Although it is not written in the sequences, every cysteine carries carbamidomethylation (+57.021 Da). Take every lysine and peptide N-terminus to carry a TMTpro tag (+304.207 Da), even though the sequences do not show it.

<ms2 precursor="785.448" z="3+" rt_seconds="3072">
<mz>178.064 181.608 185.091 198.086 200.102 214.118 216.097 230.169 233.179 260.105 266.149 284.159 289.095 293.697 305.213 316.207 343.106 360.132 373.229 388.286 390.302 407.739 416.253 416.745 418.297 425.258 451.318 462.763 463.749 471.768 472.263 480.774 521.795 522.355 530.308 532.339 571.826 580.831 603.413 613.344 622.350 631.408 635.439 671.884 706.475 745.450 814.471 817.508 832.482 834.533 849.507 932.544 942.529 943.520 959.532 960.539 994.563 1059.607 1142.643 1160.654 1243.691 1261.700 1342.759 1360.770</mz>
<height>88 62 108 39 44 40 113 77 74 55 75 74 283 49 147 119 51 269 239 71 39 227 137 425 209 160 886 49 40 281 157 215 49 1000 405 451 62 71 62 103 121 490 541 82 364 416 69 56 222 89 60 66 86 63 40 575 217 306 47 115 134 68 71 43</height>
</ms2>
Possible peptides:
  INVGGGLSGDHCKK	90%
Monoisotopic mass: 2353.3358 Da | Intensity explained: 27% | Organism: Homo sapiens | Neutral mass: 2353.322 Da
Peak annotations: int VGG 214.118; whole tag 305.213; a1+ 390.302; b1+ 418.297; y1+ 451.318; b2+ 532.339; a3+ 603.413; b3+ 631.408; b5+ 745.450; b9+ 1059.607

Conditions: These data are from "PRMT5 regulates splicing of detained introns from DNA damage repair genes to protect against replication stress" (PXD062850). The biological material was derived from Homo sapiens. Urea lysis, reduction and alkylation, chloroform-methanol precipitation, LysC/trypsin digestion, TMT labelling, basic pH reversed-phase fractionation (96 concatenated to 24, 12 analysed), LC-MS/MS on Orbitrap Eclipse. Experimental condition: material: Merkel cell carcinoma cells. The protein sample was treated with trypsin for digestion. Run on Orbitrap Eclipse, fragmented with HCD.